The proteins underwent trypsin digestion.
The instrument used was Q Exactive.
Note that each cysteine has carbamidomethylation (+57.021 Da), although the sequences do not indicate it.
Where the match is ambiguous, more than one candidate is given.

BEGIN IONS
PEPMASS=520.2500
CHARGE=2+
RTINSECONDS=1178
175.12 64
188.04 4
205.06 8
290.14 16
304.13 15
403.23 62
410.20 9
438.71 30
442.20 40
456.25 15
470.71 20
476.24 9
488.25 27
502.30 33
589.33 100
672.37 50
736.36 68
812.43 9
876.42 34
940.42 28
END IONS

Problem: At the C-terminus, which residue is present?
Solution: Arginine (R).

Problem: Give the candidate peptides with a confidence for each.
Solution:
1. VGM[+15.9949]M[+15.9949]SVLDR [almost certain]

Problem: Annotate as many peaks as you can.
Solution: 175.12 y1; 290.14 y2; 403.23 y3; 502.30 y4; 589.33 y5; 736.36 y6; 442.20 y7++; 940.42 y8; 470.71 y8++; 304.13 b3; 672.37 y6-CH4SO; 410.20 y7-CH4SO++; 876.42 y8-CH4SO; 438.71 y8-CH4SO++; 488.25 parent-CH4SO++; 205.06 int(GM[+15.9949])

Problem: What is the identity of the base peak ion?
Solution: The peak at m/z 589.33 is the ion y5, which here means the last 5 residues (SVLDR), charge 1+.

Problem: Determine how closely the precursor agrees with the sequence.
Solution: Theoretical m/z = 520.2492, thus error = +1.6 ppm.

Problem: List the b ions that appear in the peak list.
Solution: b3.